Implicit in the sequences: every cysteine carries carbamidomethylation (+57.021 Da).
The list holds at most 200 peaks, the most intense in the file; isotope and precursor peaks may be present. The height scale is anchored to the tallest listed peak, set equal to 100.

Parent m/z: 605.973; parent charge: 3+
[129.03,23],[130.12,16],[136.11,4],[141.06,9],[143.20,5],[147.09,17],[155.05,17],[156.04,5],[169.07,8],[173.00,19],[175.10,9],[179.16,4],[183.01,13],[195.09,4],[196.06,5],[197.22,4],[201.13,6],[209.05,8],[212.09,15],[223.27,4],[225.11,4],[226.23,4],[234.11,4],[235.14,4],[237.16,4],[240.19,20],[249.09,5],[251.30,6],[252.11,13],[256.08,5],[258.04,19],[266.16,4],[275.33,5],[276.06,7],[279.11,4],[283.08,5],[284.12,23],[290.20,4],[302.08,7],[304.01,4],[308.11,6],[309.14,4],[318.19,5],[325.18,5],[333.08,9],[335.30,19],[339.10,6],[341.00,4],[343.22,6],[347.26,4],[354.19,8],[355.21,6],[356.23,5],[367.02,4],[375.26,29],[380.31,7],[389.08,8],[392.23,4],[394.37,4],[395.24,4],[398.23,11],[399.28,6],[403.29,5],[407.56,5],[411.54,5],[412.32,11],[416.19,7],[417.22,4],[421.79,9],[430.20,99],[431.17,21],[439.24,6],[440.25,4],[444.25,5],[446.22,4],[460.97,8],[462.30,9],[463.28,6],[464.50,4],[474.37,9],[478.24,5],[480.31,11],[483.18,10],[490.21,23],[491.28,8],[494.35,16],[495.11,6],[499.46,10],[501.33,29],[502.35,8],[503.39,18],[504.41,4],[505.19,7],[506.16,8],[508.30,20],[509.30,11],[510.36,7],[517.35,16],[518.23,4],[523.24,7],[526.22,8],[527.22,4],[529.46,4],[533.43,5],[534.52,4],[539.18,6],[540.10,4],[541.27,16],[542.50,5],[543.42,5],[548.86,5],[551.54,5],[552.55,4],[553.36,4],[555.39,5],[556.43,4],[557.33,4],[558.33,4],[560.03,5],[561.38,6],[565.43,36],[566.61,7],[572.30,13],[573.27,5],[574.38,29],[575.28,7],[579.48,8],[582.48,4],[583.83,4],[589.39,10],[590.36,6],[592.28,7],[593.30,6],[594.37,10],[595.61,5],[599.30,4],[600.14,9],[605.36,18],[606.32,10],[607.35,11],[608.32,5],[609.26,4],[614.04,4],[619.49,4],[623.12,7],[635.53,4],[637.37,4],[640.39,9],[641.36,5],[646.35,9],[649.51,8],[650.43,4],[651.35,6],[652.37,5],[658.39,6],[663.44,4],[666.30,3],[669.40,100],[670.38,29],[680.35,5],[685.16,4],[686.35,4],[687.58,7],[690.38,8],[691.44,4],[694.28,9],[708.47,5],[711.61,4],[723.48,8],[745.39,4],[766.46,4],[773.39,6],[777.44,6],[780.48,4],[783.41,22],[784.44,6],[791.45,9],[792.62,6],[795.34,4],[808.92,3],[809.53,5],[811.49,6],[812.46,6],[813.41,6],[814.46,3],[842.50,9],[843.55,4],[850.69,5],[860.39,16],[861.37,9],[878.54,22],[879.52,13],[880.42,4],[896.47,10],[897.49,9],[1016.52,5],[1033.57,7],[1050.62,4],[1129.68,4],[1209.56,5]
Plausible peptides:
1. EAGLHVTTSHNPAAPGEK (0.99)
Mods: none
Chemical formula: C77H122N24O27
Calculated monoisotopic mass: 1814.8911 Da
Matched intensity: 35%
Cleavages seen: 14 of 17
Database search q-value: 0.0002
Precursor neutral mass: 1814.897 Da
Order taken from the database: E1-A2, T8-S9, G16-E17
Explained peaks: y1+ (147.09); b2+ (201.13); b3+ (258.04); y3+ (333.08); y7++ (335.30); y4+ (430.20); y4+ iso1 (431.17); y9++ (460.97); a5+ (480.31); b5-H2O+ (490.21); b5-H2O+ iso1 (491.28); y5+ (501.33); y5+ iso1 (502.35); b5+ (508.30); b10++ (517.35); b11-H2O++ (565.43); y6+ (572.30); y6+ iso1 (573.27); b11++ (574.38); precursor-H2O+++ (600.14); b13-H2O++ (649.51); y7+ (669.40); y7+ iso1 (670.38); b7-H2O+ (690.38); b7-H2O+ iso1 (691.44); b7+ (708.47); y14++ (723.48); y8+ (783.41); y8+ iso1 (784.44); b8-H2O+ (791.45); b9+ (896.47); b10+ (1033.57); y12+ (1209.56)

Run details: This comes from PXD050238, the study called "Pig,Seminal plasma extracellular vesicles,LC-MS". The origin of the sample is Sus scrofa domesticus. Experimental condition: strain: Yorkshire; material: seminal plasma extracellular vesicles; extract: ultracentrifugation-isolated vesicles, urea lysis, FASP trypsin digest. Proteolysis: trypsin. The measurements used Orbitrap Fusion as the mass spectrometer and HCD for fragmentation. Fragment tolerance: 0.5 m/z.